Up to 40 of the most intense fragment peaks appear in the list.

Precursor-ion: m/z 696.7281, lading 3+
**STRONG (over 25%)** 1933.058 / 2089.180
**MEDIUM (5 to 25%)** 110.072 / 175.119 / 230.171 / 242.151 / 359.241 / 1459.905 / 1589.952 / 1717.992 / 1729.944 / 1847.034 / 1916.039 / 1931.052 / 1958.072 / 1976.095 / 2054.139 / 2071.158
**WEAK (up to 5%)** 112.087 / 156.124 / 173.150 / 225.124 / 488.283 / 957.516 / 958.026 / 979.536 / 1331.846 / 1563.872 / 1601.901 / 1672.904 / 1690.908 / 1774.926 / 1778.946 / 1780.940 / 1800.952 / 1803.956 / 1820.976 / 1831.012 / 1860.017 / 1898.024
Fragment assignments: y1+ 175.119; y3+ 359.241; y4+ 488.283; y7+ 1331.846; y8+ 1459.905; y10+ 1717.992; y11+ 1847.034; b2+ 242.151; b10+ 1729.944; y12-NH3+ 1958.072; y12-NH3++ 979.536; b2-NH3+ 225.124; R-NH3 immonium 112.087; whole tag 230.171
Assignment: LQEEEQK(+229.16)K(+229.16)EELAR
Reliability: very high
Modifications: a TMT 6/10/11-plex tag on K7 and a TMT 6/10/11-plex tag on K8; Formula: C84[13C]8H156N22[15N]2O30; Calculated monoisotopic mass: 2087.1628 Da; Error: -0.2 ppm; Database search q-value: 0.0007; From protein: Targeting protein for Xklp2 (TPX2, Q9ULW0); Position in protein: 694-706; Protein's organism: Homo sapiens; Residues whose order the peaks leave open: L1-Q2, K7-E9, L11-A12

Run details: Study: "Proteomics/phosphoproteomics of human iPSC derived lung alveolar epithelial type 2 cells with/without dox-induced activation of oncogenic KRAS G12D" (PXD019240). The sample material stems from Homo sapiens. Conditions of this sample: strain: iPSC line with NKX2-1 GFP and SFTPC tdTomato reporters; material: iPSC-derived alveolar epithelial type 2 cells; genotype: doxycycline-inducible KRAS G12D in AAVS1; extract: whole proteome; tmt mix: doxycycline vs vehicle. Proteins were cut into peptides with trypsin. Recorded on Q Exactive HF-X. The software merged each recognised isotope cluster into one peak at charge 1.